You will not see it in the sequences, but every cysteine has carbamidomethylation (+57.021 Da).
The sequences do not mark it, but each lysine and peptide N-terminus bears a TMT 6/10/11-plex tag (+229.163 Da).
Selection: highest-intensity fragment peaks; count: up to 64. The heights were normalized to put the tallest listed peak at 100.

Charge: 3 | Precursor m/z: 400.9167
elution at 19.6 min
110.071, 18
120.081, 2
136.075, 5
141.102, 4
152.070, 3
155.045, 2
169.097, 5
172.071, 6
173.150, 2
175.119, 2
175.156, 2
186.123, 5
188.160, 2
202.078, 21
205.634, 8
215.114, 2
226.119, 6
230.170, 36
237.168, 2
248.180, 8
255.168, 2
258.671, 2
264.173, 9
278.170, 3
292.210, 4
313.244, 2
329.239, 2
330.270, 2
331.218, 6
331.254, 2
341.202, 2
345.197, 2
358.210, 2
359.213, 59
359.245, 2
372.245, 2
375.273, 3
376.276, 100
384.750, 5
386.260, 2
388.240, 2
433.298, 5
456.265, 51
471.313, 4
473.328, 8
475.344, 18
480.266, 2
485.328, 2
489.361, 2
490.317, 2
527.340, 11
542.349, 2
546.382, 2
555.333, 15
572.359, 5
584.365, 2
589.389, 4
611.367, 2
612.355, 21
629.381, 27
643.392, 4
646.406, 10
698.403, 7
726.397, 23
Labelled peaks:
ion	m/z
y1 +K	376.276
y2 +V	475.344
y3 +N	589.389
y4 +G	646.406
b1 +E	359.213
b2 +P	456.265
b3 +V	555.333
b4 +G	612.355
b5 +N	726.397
y1-NH3	359.245
y3-NH3	572.359
y4-NH3	629.381
a1	331.218
a3	527.340
a4	584.365
a5	698.403
internal GN	172.071
tag ion	230.170
Possible sequences:
* EPVGNVK (almost certain)
Chemical formula: C48[13C]8H95N11[15N]2O15 | Monoisotopic mass: 1199.7280 Da | Explained intensity: 69% | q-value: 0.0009 | Observed mass: 1199.728 Da | Stretches of unproven order: none

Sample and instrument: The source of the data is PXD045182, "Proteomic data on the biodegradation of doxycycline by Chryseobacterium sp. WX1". The sample under study is from Chryseobacterium sp. P567. Recorded for this sample: strain: WX1; material: cells; time: 24 h; medium: doxycycline degradation medium. Proteolysis: trypsin. Instrument = Orbitrap Exploris 480; fragmentation = HCD.